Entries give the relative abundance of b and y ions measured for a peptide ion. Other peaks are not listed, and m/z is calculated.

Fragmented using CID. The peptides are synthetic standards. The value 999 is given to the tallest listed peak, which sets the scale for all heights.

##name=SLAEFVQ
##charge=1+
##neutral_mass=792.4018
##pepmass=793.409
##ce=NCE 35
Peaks
- 246.145=10 y(2)
- 272.160=10 b(3)
- 393.213=80 y(3)
- 401.203=30 b(4)
- 522.256=60 y(4)
- 548.271=290 b(5)
- 593.293=90 y(5)
- 647.340=999 b(6)
END

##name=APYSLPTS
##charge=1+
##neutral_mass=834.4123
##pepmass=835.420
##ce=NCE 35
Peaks
- 304.150=130 y(3)
- 332.160=40 b(3)
- 417.234=40 y(4)
- 419.193=60 b(4)
- 504.266=450 y(5)
- 532.277=999 b(5)
- 629.329=20 b(6)
- 667.330=20 y(6)
- 730.377=80 b(7)
- 764.383=20 y(7)
END

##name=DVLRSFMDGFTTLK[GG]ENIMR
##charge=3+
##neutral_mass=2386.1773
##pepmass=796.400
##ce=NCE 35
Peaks
- 242.648=133 b(4)(2+)
- 267.147=22 y(4)(2+)
- 306.159=200 y(2)
- 328.187=44 b(3)
- 331.668=22 y(5)(2+)
- 359.698=33 b(6)(2+)
- 419.243=366 y(3)
- 425.218=100 b(7)(2+)
- 452.737=255 y(6)(2+)
- 482.731=144 b(8)(2+)
- 484.288=200 b(4)
- 509.279=278 y(7)(2+)
- 511.242=167 b(9)(2+)
- 533.286=466 y(4)
- 559.803=144 y(8)(2+)
- 571.320=111 b(5)
- 584.776=266 b(10)(2+)
- 610.327=255 y(9)(2+)
- 635.300=222 b(11)(2+)
- 662.329=999 y(5)
- 683.861=300 y(10)(2+)
- 685.824=333 b(12)(2+)
- 712.372=211 y(11)(2+)
- 718.388=322 b(6)
- 742.366=200 b(13)(2+)
- 769.885=422 y(12)(2+)
- 835.405=44 y(13)(2+)
- 849.429=233 b(7)
- 863.435=122 b(14)(2+)
- 904.467=966 y(6)
- 908.940=300 y(14)(2+)
- 927.956=389 b(15)(2+)
- 952.456=122 y(15)(2+)
- 964.456=488 b(8)
- 984.978=355 b(16)(2+)
- 1017.551=466 y(7)
- 1021.477=300 b(9)
- 1030.506=44 y(16)(2+)
- 1041.520=155 b(17)(2+)
- 1087.048=78 y(17)(2+)
- 1107.040=111 b(18)(2+)
- 1118.599=311 y(8)
- 1136.583=133 y(18)(2+)
- 1168.546=477 b(10)
- 1219.646=167 y(9)
- 1269.593=189 b(11)
- 1366.715=33 y(10)
- 1370.641=89 b(12)
- 1483.725=133 b(13)
END

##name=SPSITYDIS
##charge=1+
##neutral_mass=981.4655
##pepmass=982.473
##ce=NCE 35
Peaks
- 385.208=10 b(4)
- 486.256=50 b(5)
- 598.272=30 y(5)
- 649.319=80 b(6)
- 711.356=30 y(6)
- 764.346=420 b(7)
- 798.388=20 y(7)
- 877.430=999 b(8)
- 895.441=30 y(8)
END

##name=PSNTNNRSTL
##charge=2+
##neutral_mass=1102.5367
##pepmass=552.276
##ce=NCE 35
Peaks
- 185.092=160 b(2)
- 233.150=70 y(2)
- 299.135=170 b(3)
- 320.182=40 y(3)
- 392.688=210 b(7)(2+)
- 400.183=70 b(4)
- 403.212=40 y(7)(2+)
- 436.204=90 b(8)(2+)
- 460.233=150 y(8)(2+)
- 476.283=130 y(4)
- 486.728=569 b(9)(2+)
- 503.749=120 y(9)(2+)
- 514.226=70 b(5)
- 590.326=240 y(5)
- 628.269=40 b(6)
- 704.369=440 y(6)
- 784.370=150 b(7)
- 805.416=340 y(7)
- 871.402=50 b(8)
- 919.459=999 y(8)
- 972.449=40 b(9)
- 1006.491=390 y(9)
END

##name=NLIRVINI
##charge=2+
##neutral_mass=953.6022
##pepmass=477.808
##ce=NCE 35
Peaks
- 228.134=377 b(2)
- 246.145=477 y(2)
- 249.163=22 b(4)(2+)
- 341.218=289 b(3)
- 355.240=55 b(6)(2+)
- 359.229=122 y(3)
- 364.245=122 y(6)(2+)
- 412.261=843 b(7)(2+)
- 420.787=255 y(7)(2+)
- 458.297=67 y(4)
- 497.319=67 b(4)
- 596.388=211 b(5)
- 614.398=333 y(5)
- 709.472=932 b(6)
- 727.482=999 y(6)
- 823.515=366 b(7)
- 840.567=22 y(7)
END